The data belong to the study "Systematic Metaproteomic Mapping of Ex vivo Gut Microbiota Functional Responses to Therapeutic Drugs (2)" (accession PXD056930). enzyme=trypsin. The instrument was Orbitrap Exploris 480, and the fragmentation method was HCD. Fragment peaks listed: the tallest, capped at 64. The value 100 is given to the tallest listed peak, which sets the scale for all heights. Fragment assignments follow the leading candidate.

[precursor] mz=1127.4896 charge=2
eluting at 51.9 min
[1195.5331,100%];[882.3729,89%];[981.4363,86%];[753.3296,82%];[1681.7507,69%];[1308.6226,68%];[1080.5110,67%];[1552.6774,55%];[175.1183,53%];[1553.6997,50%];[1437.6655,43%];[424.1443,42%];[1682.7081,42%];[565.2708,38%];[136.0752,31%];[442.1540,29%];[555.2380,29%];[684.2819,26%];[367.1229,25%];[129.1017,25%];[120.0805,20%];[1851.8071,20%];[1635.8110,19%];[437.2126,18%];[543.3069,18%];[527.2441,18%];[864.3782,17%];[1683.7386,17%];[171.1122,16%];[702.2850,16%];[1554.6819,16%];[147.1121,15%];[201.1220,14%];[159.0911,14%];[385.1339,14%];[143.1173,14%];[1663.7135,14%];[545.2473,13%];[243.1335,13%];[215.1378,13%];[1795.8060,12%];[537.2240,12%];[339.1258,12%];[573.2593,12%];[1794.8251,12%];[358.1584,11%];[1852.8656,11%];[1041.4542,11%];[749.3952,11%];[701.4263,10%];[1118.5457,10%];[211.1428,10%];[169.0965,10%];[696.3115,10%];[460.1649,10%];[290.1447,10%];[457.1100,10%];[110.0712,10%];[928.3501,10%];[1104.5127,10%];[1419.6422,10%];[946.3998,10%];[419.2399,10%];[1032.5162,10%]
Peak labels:
imm. F: 120.08
internal-GL-28: 143.12
internal-GL: 171.11
y1: 175.12
internal-LE-28: 215.14
internal-LE: 243.13
y2: 290.14
internal-LED: 358.16
b4-18: 385.13
y3: 437.21
b5-18: 442.15
b5: 460.16
b6-18: 555.24
y4: 565.27
b7-18: 684.28
y5: 696.31
b7: 702.29
y6: 753.33
y7: 882.37
b9-18: 928.35
y8: 981.44
y9: 1080.51
y10: 1195.53
y11: 1308.62
y12-18: 1419.64
y12: 1437.67
y13: 1552.68
y14-18: 1663.71
y14: 1681.75
y15: 1794.83
Leading candidate: EDGTGLEDELDVVEGMQFDR, 0.99
Theoretical neutral mass: 2252.9743 Da
Precursor mass error: -4.3 ppm
Explained intensity: 64%
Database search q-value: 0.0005
Order taken from the database: E1-G5